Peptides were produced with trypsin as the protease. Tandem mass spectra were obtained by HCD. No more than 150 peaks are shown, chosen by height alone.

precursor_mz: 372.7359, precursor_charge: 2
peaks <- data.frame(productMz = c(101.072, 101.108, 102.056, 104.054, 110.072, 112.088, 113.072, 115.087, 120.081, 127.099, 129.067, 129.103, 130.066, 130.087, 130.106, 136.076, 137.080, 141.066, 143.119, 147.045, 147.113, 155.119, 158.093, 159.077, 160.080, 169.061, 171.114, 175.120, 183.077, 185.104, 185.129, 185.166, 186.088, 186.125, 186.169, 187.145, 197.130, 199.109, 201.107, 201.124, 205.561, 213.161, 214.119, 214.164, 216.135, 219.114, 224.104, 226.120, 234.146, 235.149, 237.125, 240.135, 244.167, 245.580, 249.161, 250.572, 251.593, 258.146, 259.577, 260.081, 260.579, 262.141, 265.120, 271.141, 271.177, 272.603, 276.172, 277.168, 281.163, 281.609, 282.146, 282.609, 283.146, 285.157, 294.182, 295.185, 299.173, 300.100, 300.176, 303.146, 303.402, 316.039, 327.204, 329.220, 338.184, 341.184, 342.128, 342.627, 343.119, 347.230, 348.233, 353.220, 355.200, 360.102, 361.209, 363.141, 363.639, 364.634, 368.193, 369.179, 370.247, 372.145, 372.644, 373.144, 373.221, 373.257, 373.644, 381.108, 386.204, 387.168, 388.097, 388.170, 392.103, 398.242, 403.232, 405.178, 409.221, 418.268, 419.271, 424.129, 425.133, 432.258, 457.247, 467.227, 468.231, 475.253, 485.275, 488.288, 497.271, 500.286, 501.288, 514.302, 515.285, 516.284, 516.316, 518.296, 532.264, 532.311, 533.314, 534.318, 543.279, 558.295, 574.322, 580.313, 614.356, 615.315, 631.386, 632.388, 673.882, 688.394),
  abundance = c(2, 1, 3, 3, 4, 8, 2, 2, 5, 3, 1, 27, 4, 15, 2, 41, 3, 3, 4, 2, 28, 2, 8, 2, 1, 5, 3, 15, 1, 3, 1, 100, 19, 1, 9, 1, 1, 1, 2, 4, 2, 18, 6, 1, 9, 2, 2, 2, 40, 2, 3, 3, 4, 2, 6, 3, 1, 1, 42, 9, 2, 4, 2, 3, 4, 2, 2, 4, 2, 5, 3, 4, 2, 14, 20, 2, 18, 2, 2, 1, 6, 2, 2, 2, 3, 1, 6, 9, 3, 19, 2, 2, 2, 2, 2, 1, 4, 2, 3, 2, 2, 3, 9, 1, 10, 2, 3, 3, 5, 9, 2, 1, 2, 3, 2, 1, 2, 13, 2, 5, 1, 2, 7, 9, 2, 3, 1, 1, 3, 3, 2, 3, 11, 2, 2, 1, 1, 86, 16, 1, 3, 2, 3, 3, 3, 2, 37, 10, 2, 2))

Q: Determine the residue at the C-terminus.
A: Lysine, i.e. K.

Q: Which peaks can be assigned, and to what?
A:
101.108 Imm-K
129.103 y1-H2O+
130.087 y1-NH3+
130.106 y1-H2O+ 13C
147.113 y1+
158.093 internal-NA-CO
185.129 internal-AL
185.166 a2+
186.088 internal-NA
186.125 internal-VN-CO
186.169 a2+ 13C
201.124 y4-NH3++
213.161 b2+
214.119 internal-VN
214.164 b2+ 13C
216.135 y2-H2O+
234.146 y2+
235.149 y2+ 13C
258.146 y5-NH3++
285.157 internal-VNA
299.173 internal-NAL
300.176 internal-NAL 13C
327.204 b3+
329.220 y3-H2O+
347.230 y3+
348.233 y3+ 13C
370.247 a4+
386.204 internal-NALS
398.242 b4+
418.268 y4+
419.271 y4+ 13C
514.302 y5-H2O+
515.285 y5-NH3+
516.284 y5-NH3+ 13C
532.311 y5+
533.314 y5+ 13C
534.318 y5+ 13C2
614.356 y6-NH3+
631.386 y6+
632.388 y6+ 13C

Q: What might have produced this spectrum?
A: LVNALSK
Confidence: 99%

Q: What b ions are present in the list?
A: b2, b3 and b4.